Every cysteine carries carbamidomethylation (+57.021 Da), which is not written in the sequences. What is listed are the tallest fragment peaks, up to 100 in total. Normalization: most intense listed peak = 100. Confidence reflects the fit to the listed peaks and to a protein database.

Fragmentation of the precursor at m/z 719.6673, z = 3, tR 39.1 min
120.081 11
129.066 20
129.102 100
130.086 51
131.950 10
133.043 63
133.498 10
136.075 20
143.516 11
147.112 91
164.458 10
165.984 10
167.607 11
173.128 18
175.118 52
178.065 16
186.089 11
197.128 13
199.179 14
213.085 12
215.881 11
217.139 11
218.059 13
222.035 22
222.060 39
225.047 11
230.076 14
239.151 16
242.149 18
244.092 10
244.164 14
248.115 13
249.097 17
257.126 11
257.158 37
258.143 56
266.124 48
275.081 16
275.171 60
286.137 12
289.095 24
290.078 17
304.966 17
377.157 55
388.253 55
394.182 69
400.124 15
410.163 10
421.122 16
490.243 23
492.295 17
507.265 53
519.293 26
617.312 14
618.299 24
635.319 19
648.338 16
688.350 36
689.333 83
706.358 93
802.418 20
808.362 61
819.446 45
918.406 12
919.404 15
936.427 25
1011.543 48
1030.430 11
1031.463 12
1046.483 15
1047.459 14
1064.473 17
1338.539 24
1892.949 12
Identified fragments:
147.112,y1 +K
275.171,y2 +Q
388.253,y3 +L
519.293,y4 +M
648.338,y5 +E
808.362,y6 +C
936.427,y7 +Q
1064.473,y8 +Q
1338.539,y11 +GGC
266.124,b2 +QH
394.182,b3 +Q
507.265,b4 +I
635.319,b5 +Q
706.358,b6 +A
819.446,b7 +I
129.102,y1-H2O
130.086,y1-NH3
257.158,y2-H2O
258.143,y2-NH3
918.406,y7-H2O
919.404,y7-NH3
1046.483,y8-H2O
1047.459,y8-NH3
248.115,b2-H2O
249.097,b2-NH3
377.157,b3-NH3
490.243,b4-NH3
617.312,b5-H2O
618.299,b5-NH3
688.350,b6-H2O
689.333,b6-NH3
802.418,b7-NH3
218.059,int. GC
242.149,int. QI
257.126,int. QQ
275.081,int. GGC
289.095,int. CQ
290.078,int. CE
421.122,int. CEM
133.043,imm C(cam)
Putative peptide: QHQIQAIGGCQQCEMLQK
Estimated confidence: 0.99
Mods: only the fixed ones; Calculated monoisotopic mass: 2155.9925 Da; Precursor mass error: -5.8 ppm; Explained intensity: 73%; Bond coverage: 14 of 17; Measured neutral mass: 2155.980 Da

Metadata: Taxonomy: Mus musculus. Digestion protease: trypsin. Acquired on Q Exactive HF with HCD.